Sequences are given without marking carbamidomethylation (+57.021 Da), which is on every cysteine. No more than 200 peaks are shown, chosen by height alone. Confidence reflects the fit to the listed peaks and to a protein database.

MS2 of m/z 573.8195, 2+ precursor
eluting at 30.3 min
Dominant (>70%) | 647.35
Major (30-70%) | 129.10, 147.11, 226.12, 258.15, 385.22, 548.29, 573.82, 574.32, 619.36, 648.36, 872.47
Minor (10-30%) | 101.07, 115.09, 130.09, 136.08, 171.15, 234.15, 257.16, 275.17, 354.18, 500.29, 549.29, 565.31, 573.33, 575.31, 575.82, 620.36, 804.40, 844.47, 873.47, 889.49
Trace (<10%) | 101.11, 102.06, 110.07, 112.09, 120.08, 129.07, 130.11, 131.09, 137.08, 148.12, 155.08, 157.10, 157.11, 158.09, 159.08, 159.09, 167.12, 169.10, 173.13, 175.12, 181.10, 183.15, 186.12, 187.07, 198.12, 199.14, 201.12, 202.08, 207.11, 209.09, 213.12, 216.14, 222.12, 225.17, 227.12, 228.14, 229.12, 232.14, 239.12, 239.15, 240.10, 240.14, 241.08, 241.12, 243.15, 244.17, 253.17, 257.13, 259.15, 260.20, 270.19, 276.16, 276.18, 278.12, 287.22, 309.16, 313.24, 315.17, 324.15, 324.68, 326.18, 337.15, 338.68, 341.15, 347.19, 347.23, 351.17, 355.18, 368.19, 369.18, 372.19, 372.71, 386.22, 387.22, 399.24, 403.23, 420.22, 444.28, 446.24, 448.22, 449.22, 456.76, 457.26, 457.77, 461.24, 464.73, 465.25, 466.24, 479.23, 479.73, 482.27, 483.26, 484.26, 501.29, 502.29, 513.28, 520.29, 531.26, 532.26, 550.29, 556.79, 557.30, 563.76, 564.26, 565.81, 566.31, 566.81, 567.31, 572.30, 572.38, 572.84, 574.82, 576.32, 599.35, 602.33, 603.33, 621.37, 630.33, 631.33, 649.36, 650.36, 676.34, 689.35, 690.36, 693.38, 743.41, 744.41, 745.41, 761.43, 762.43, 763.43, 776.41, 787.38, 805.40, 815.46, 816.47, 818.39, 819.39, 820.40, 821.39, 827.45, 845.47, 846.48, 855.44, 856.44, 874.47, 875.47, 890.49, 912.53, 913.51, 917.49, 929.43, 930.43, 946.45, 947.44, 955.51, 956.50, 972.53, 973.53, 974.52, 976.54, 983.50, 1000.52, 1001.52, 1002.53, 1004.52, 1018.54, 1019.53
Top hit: RIDYVPQQK
Match probability: 99%
Calculated monoisotopic mass: 1145.6193 Da
Share of listed intensity explained: 68%
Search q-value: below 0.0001
Source protein: Sphingolipid C9-methyltransferase (MTS1, Q5APD4)
Organism: Candida albicans
Stretches of unproven order: R1-I2
Marked peaks:
ion	m/z
imm(Q)	101.07
imm(K)	101.11
imm(R-NH3)	112.09
y_1-H2O	129.10
y_1-NH3	130.09
y_1-H2O isotope	130.11
y_1-NH3 isotope	131.09
imm(Y)	136.08
imm(Y) isotope	137.08
y_1	147.11
y_1 isotope	148.12
PQ-CO internal	198.12
ID-CO internal	201.12
PQ internal	226.12
PQ internal isotope	227.12
ID internal	229.12
b_2-NH3	253.17
QQ internal	257.13
y_2-H2O	257.16
y_2-NH3	258.15
y_2-NH3 isotope	259.15
b_2	270.19
y_2	275.17
y_2 isotope	276.18
PQQ internal	354.18
PQQ internal isotope	355.18
b_3-NH3	368.19
b_6++	372.71
b_3	385.22
y_3	403.23
y_4-H2O	482.27
y_4-NH3	483.26
y_4-NH3 isotope	484.26
y_4	500.29
y_4 isotope	501.29
y_4 2nd isotope	502.29
a_4	520.29
b_4-NH3	531.26
b_4-NH3 isotope	532.26
b_4	548.29
b_4 isotope	549.29
b_4 2nd isotope	550.29
precursor-NH3++	565.31
precursor-NH3++ isotope	565.81
precursor-NH3++ 2nd isotope	566.31
precursor-NH3++ 3rd isotope	566.81
precursor++	573.82
precursor++ isotope	574.32
precursor++ 2nd isotope	574.82
y_5	599.35
a_5	619.36
a_5 isotope	620.36
a_5 2nd isotope	621.37
b_5-NH3	630.33
b_5-NH3 isotope	631.33
b_5	647.35
b_5 isotope	648.36
b_5 2nd isotope	649.36
b_5 3rd isotope	650.36
a_7	844.47
a_7 isotope	845.47
a_7 2nd isotope	846.48
b_7-NH3	855.44
b_7-NH3 isotope	856.44
b_7	872.47
b_7 isotope	873.47
b_7 2nd isotope	874.47
a_8	972.53
a_8 isotope	973.53
a_8 2nd isotope	974.52
b_8-NH3	983.50
b_8	1000.52
b_8 isotope	1001.52
b_8 2nd isotope	1002.53

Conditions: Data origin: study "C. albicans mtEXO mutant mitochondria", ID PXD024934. Source species: Candida albicans. The protease used was trypsin. MS instrument: LTQ Orbitrap Elite | fragmentation: HCD.